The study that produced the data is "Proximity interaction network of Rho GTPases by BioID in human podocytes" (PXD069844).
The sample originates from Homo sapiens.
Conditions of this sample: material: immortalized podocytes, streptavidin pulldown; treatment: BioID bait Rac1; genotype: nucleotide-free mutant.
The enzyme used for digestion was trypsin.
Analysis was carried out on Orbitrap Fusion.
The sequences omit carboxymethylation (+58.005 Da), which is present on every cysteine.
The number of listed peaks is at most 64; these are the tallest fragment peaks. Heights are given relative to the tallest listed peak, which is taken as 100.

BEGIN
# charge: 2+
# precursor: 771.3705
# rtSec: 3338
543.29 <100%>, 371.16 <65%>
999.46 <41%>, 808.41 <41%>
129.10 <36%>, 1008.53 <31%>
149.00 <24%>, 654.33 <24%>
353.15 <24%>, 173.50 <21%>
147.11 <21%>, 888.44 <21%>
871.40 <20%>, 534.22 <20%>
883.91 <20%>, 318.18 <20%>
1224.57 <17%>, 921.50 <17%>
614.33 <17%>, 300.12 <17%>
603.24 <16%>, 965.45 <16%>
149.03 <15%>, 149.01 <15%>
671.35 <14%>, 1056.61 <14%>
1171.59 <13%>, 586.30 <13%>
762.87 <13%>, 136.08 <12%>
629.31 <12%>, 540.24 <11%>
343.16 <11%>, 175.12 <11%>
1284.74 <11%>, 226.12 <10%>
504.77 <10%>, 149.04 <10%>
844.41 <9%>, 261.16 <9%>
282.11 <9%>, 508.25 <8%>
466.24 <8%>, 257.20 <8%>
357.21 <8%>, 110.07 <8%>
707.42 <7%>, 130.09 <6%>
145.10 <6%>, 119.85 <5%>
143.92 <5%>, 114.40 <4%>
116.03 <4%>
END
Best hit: [-17.0265]-QSTAYSLHQPQGNK (99%)
Mods: cyclisation to pyroglutamate on the N-terminus | Calculated mass: 1540.7270 Da | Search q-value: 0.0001 | Precursor neutral mass: 1540.726 Da | Order taken from the database: Q1-T3, P10-Q11
Assignments:
m/z 110.07: Imm-H
m/z 129.10: y(1)-H2O
m/z 130.09: y(1)-NH3
m/z 136.08: Imm-Y
m/z 147.11: y(1)
m/z 226.12: internal-QP
m/z 261.16: y(2)
m/z 282.11: b(3)-H2O
m/z 300.12: b(3)
m/z 318.18: y(3)
m/z 343.16: a(4)
m/z 353.15: b(4)-H2O
m/z 371.16: b(4)
m/z 504.77: y(9) 2+
m/z 534.22: b(5)
m/z 540.24: b(10)-NH3 2+
m/z 543.29: y(5)
m/z 586.30: y(10) 2+
m/z 603.24: b(6)-H2O
m/z 654.33: y(6)-NH3
m/z 671.35: y(6)
m/z 762.87: precursor-NH3 2+
m/z 808.41: y(7)
m/z 871.40: b(8)
m/z 921.50: y(8)
m/z 999.46: b(9)
m/z 1008.53: y(9)
m/z 1171.59: y(10)
m/z 1224.57: b(11)